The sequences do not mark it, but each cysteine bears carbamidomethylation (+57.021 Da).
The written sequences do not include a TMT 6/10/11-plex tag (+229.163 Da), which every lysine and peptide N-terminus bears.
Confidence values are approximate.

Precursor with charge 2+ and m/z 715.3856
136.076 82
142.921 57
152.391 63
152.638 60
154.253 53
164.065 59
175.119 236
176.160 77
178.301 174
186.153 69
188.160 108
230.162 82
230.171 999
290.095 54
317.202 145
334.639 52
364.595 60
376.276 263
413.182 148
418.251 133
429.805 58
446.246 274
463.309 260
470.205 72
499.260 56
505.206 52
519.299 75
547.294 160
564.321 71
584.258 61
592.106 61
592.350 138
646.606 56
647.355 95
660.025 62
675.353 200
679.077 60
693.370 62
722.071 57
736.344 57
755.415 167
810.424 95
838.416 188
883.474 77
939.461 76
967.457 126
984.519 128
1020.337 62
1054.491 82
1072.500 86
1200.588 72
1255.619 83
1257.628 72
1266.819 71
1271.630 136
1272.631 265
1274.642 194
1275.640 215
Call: SETEQYSK
Assignment confidence: probable
Mods: only the fixed ones | Theoretical neutral mass: 1428.7502 Da | Intensity explained: 40% | Backbone bonds with an ion: 5 of 7 | From protein: Centrosomal protein of 95 kDa (Cep95, Q8BVV7) | Protein positions: 123-130 | Protein's organism: Mus musculus | Observed mass: 1428.757 Da
Peak labels:
m/z 136.076: Y immonium
m/z 230.171: tag ion
m/z 317.202: b1+
m/z 376.276: y1+
m/z 418.251: a2+
m/z 446.246: b2+
m/z 463.309: y2+
m/z 519.299: a3+
m/z 547.294: b3+
m/z 883.474: y5+
m/z 939.461: a6+
m/z 967.457: b6+
m/z 984.519: y6+
m/z 1054.491: b7+

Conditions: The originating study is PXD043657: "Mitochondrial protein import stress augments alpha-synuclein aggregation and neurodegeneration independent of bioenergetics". Sampled organism(s): Mus musculus. Recorded for this sample: material: spinal cord, Triton X-100 insoluble fraction; extract: 0.5% Triton X-100 insoluble fraction. Digest: trypsin. Instrument = Orbitrap Fusion Lumos.